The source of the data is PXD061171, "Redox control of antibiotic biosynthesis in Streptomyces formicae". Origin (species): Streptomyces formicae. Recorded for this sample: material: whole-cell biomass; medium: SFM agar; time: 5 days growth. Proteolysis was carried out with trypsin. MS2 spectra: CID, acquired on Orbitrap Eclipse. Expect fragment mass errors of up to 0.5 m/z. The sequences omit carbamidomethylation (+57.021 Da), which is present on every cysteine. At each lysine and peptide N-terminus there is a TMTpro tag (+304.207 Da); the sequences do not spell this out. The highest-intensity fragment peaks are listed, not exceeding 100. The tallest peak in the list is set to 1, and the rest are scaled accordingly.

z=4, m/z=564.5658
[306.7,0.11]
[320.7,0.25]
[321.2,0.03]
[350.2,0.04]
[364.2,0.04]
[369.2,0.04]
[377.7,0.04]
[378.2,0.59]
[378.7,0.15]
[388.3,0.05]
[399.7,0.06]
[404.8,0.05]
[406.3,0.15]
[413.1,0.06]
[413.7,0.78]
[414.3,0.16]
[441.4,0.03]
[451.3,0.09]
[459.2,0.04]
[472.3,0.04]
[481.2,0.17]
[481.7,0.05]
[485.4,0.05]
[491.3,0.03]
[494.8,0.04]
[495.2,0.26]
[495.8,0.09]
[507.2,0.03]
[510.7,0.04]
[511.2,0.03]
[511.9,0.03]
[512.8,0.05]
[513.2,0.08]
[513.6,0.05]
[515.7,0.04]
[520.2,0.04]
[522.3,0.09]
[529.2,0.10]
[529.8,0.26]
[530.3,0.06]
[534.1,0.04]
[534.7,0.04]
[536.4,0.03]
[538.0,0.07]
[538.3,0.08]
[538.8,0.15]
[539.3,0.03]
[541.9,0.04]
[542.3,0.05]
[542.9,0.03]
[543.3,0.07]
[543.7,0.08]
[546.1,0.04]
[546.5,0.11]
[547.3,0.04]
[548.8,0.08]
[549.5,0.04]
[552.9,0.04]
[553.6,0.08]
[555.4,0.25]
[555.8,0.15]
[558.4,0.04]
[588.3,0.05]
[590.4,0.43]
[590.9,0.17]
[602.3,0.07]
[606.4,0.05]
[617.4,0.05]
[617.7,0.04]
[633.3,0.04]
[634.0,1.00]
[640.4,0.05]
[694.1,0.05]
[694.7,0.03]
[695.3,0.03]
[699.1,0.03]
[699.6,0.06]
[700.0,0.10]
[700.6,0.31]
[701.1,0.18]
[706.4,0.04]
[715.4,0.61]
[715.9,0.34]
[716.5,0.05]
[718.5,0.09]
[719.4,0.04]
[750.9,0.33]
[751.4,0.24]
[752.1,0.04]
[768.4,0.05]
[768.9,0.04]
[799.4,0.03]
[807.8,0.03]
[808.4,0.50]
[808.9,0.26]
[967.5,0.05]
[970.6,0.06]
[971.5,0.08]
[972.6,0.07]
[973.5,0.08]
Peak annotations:
* 451.3 = y1+
* 718.5 = y4+
* 590.4 = y8++
* 634.0 = y9++
* 715.4 = y10++
* 750.9 = y11++
* 808.4 = y12++
* 406.3 = b1+
* 640.4 = b3+
* 320.7 = b3++
* 413.7 = b5++
* 538.8 = b7++
* 700.6 = y4-H2O+
* 971.5 = b6-H2O+
* 529.8 = b7-H2O++
* 378.2 = a1+ or b4++
* 495.2 = b6++ or y11-H2O+++
* 719.4 = y4+ M+1
Best candidate: TPHDAYSGFTRPAVK
Confidence: almost certain
Chemical formula: C90[13C]14H161N23[15N]4O28; Monoisotopic mass: 2254.2355 Da; Mass error: -0.6 ppm; Bonds covered: 8 of 14; Protein match: NAD(P)-binding domain-containing protein (KY5_8092, A0A291QMP1)